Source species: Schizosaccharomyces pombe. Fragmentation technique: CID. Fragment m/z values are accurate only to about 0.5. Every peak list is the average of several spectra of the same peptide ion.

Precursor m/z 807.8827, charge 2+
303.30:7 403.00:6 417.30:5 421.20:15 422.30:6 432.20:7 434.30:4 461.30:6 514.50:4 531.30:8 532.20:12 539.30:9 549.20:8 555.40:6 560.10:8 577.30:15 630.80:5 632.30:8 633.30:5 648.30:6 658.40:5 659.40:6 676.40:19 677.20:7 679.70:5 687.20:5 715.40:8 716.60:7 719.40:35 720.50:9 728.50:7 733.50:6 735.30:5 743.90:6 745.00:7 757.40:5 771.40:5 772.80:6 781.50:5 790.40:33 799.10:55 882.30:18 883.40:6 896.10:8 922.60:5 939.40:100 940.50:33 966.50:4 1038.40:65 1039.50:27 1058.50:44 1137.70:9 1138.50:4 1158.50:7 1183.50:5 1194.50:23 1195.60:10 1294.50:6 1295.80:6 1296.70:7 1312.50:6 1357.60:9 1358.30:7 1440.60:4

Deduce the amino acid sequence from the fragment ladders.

The neutral mass calculated from the precursor m/z 807.8827 and charge 2+ is 1613.751 Da.

y-ion ladder, read starting at the C-terminus, from H2O plus a proton (19.018):
y2 303.30: +284.28 = a gap that could be F + H, or H + M(+15.99), or K/Q + R
y3 432.20: +128.90 = E
y4 531.30: +99.10 = V
y5 632.30: +101.00 = T
y6 719.40: +87.10 = S
y7 882.30: +162.90 = Y
y8 939.40: +57.10 = G
y9 1038.40: +99.00 = V
y10 1137.70: +99.30 = V
y11 1194.50: +56.80 = G
y12 1357.60: +163.10 = Y
Going from the last y ion to the whole peptide (MH+): 257.16 = a gap that could be A + W, or E + K/Q, or R + T

b ladder (N-terminus first), start = proton (1.007):
b(n) 421.20: +420.19 = a gap, left open
b(n) 577.30: +156.10 = a gap that could be R, or G + V
b(n) 676.40: +99.10 = V
b(n) 733.50: +57.10 = G
b(n) 1183.50: +450.00 = a gap, left open
b(n) 1312.50: +129.00 = E
b(n) 1440.60: +128.10 = K/Q
Whole peptide (MH+, less water) minus the last b ion: 156.15 = R

Together the steps give <257.16>YGVVGYSTVE(K/Q)R, with each open stretch written as its mass.

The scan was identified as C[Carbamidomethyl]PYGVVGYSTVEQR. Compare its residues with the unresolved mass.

C[Carbamidomethyl]P weighs 257.083, for the gap of 257.16.
The whole peptide comes to 1613.751 Da, against 1613.751 measured.

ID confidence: 99%
Fragment assignments:
303.30 → y2+
403.00 → b3-H2O+
421.20 → b3+
432.20 → y3+
531.30 → y4+
549.20 → a5+
560.10 → b5-NH3+ or y10-H2O++
577.30 → b5+
632.30 → y5+
648.30 → a6+
658.40 → b6-H2O+
676.40 → b6+
715.40 → b7-H2O+
719.40 → y6+
720.50 → y6+ isotope
733.50 → b7+
799.10 → p-H2O++
882.30 → y7+
883.40 → y7+ isotope
939.40 → y8+
940.50 → y8+ isotope
1038.40 → y9+
1039.50 → y9+ isotope
1137.70 → y10+
1138.50 → y10+ isotope
1183.50 → b11+
1194.50 → y11+
1195.60 → y11+ isotope
1294.50 → b12-H2O+
1312.50 → b12+
1357.60 → y12+
1440.60 → b13+